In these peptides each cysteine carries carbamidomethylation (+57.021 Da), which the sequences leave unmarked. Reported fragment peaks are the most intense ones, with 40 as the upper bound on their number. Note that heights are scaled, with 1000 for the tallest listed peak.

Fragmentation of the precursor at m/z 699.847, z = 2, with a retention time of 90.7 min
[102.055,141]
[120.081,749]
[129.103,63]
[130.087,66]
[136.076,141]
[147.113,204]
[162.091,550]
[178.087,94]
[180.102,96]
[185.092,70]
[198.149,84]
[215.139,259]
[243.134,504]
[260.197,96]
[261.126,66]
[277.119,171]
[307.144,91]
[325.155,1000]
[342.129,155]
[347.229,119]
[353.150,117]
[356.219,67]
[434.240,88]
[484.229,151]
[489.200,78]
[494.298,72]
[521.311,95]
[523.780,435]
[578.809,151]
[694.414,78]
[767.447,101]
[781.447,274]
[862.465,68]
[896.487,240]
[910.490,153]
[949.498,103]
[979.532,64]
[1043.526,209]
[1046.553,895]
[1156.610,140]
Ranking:
* (pyro)-QTEFESSLFSIK: 99%
Explained intensity: 28%; Bonds covered: 8 of 11; Measured neutral mass: 1397.679 Da; Residues the ladder does not order: Q1-E3, S7-L8
Annotation:
102.055  E immonium
120.081  F immonium
129.103  y1-H2O
130.087  y1-NH3
147.113  y1
185.092  a2
260.197  y2
342.129  b3
347.229  y3
489.200  b4
494.298  y4
694.414  y6
781.447  y7
910.490  y8

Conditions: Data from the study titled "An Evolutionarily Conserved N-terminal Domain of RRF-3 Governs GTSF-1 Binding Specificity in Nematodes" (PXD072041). Species listed for the study: Caenorhabditis briggsae and Pristionchus pacificus. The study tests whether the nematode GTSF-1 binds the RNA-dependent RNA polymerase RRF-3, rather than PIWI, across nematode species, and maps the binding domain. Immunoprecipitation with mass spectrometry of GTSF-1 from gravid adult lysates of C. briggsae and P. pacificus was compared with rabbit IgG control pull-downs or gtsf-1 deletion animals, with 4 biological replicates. Experimental condition: material: whole animals (gravid adults); genotype: wild type; treatment: IgG control (rabbit IgG); time: adult; extract: immunoprecipitation. Cleavage enzyme: trypsin. Data were collected with HCD fragmentation on Q Exactive Plus.